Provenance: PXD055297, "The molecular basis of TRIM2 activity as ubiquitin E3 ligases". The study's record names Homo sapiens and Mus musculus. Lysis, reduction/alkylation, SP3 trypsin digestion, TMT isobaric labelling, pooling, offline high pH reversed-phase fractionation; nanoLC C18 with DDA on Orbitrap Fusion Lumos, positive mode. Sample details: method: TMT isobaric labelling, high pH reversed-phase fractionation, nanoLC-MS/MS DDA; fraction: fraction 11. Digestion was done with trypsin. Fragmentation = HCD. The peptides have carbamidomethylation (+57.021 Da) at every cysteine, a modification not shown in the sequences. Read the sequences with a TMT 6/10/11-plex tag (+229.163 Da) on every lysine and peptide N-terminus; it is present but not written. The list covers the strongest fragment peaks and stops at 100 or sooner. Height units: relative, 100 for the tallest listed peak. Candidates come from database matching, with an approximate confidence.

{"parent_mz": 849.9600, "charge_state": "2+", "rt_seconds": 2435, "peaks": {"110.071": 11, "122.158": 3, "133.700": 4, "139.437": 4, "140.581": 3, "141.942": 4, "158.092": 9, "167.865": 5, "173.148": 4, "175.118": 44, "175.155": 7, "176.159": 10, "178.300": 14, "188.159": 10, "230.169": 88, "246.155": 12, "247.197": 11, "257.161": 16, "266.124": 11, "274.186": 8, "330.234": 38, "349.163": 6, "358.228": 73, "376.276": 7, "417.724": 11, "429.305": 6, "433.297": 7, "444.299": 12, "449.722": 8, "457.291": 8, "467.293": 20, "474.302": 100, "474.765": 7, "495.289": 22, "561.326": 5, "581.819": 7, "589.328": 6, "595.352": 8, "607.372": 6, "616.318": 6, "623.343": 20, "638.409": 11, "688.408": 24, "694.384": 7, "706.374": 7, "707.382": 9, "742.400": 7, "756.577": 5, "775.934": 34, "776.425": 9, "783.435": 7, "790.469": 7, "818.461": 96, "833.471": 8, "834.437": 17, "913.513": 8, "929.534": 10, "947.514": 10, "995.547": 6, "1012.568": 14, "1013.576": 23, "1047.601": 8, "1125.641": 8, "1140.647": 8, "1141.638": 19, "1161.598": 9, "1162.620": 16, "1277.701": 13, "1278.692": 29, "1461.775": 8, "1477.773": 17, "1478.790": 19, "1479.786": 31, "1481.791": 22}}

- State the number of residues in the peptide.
  Its length is 12 residues.

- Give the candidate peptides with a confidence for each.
  QHQM[Oxidation]QLVDSIVR, 99%

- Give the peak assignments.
  110.071 -> imm H, 158.092 -> y1-NH3, 175.118 -> y1, 230.169 -> whole tag, 257.161 -> y2-NH3, 274.186 -> y2, 330.234 -> a1, 358.228 -> b1, 467.293 -> a2, 474.302 -> y4, 495.289 -> b2, 589.328 -> y5, 595.352 -> a3, 623.343 -> b3, 834.437 -> b5-CH4SO, 929.534 -> y8, 1012.568 -> y9-CH4SO

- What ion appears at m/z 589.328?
  Peak at m/z 589.328, assigned y5: the last 5 residues (DSIVR), charge 1+.

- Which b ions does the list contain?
  b1, b2 and b3.

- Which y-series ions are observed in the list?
  y1, y2, y4, y5 and y8.

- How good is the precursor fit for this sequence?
  A theoretical m/z of 849.9616 puts the error at -1.8 ppm.